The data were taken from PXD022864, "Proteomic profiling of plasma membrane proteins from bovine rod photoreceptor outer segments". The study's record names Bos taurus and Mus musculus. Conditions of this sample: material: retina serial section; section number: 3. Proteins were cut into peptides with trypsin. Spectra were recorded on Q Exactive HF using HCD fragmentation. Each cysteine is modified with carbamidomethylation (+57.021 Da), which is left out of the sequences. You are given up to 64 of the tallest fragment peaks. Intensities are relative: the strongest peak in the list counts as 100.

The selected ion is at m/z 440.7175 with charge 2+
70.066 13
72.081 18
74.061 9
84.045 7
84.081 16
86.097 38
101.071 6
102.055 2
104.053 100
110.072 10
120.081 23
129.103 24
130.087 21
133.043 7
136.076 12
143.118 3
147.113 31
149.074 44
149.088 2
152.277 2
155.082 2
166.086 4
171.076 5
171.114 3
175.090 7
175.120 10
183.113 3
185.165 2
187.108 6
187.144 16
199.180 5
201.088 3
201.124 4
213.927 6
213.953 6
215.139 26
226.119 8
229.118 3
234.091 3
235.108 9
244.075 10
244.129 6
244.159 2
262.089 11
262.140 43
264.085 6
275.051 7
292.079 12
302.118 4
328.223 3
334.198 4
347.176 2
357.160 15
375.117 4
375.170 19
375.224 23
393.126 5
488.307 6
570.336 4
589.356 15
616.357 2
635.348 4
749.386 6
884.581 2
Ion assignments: 147.11 = y1 +K, 262.14 = y2 +D, 375.22 = y3 +I, 488.31 = y4 +L, 589.36 = y5 +T, 749.39 = y6 +C, 292.08 = b2 +MC, 393.13 = b3 +T, 129.10 = y1-H2O, 130.09 = y1-NH3, 244.13 = y2-H2O, 375.12 = b3-H2O, 264.09 = a2, 187.14 = internal TL-CO, 201.12 = internal ID-CO, 215.14 = internal TL, 229.12 = internal ID, 328.22 = internal TLI, 357.16 = internal CTL-H2O, 375.17 = internal CTL, 74.06 = T immonium, 84.08 = K-NH3 immonium, 86.10 = L/I immonium, 104.05 = M immonium, 133.04 = C(cam) immonium
Putative peptide: MCTLIDK - very strong
PTMs: only the fixed ones
Monoisotopic mass: 879.4194 Da
Mass error: +1.2 ppm
Matched intensity: 62%
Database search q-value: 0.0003